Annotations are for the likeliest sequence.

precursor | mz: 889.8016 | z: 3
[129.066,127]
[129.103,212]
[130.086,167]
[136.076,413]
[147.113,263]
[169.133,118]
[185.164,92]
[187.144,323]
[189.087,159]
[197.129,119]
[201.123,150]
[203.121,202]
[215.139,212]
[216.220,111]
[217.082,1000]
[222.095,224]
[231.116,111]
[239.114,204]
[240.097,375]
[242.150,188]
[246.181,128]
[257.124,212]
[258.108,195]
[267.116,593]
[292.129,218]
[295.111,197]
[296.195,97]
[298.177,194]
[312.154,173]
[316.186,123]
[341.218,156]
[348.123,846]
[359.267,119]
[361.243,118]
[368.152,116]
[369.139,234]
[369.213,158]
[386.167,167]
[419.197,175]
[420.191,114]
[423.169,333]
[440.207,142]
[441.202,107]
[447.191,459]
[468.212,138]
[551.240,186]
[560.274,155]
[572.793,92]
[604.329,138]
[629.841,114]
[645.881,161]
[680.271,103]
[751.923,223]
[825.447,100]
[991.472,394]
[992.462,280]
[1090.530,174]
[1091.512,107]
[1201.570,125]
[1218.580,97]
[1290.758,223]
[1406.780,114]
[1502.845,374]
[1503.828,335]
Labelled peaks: 147.11 y_1 +K | 246.18 y_2 +V | 359.27 y_3 +L | 1290.76 y_12 | 645.88 y_12++ | 1502.85 y_14 +PN(+0.98) | 751.92 y_14++ | 295.11 b_2 +MY | 423.17 b_3 +Q | 680.27 b_5 +QE | 129.10 y_1-H2O | 130.09 y_1-NH3 | 267.12 a_2 | 298.18 int(TIT-H2O) | 316.19 int(TIT) | 341.22 int(QLV) | 386.17 int(QQE) | 136.08 immonium Y
Interpretation: MYQQEVTITAPN(+0.98)GLHTRPAAQLVK (40%)
Neutral mass: 2666.383 Da

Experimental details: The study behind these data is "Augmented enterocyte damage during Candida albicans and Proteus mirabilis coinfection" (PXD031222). The study's record names Candida albicans and Proteus mirabilis HI4320. Conditions of this sample: strain: HI4320; medium: KBM cell culture medium; treatment: none (unconditioned medium); time: 5 h. Digestion enzyme: trypsin. Tandem mass spectra were obtained on Q Exactive HF.